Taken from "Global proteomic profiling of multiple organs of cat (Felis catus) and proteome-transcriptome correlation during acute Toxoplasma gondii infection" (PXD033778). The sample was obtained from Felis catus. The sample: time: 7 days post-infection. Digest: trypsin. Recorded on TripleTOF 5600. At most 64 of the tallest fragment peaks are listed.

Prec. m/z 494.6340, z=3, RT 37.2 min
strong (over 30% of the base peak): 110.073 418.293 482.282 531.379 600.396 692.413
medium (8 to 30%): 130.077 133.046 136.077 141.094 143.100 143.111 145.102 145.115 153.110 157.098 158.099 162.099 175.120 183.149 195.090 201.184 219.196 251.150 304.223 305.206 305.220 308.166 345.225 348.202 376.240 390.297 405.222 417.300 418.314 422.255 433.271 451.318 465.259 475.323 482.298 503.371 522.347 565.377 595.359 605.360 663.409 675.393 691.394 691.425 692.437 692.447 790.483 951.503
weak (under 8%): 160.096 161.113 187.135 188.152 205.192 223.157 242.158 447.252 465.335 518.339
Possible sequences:
1. [+304.2054]-LLC[+57.0215]VPIHGIR [99%]
Precursor mass error: -3.6 ppm; Intensity explained: 44%; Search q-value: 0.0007; Species: Felis catus; Observed mass: 1480.880 Da
Marked peaks: {"110.073": "immonium H", "175.120": "y1+", "223.157": "internal IH-CO", "251.150": "internal IH", "345.225": "y3+", "348.202": "internal PIH", "390.297": "a1+", "405.222": "internal PIHG", "418.293": "b1+", "465.259": "y4-NH3+", "482.282": "y4+", "531.379": "b2+", "595.359": "y5+", "663.409": "a3+", "675.393": "y6-NH3+", "691.425": "b3+", "692.413": "y6+", "790.483": "b4+", "951.503": "y8+"}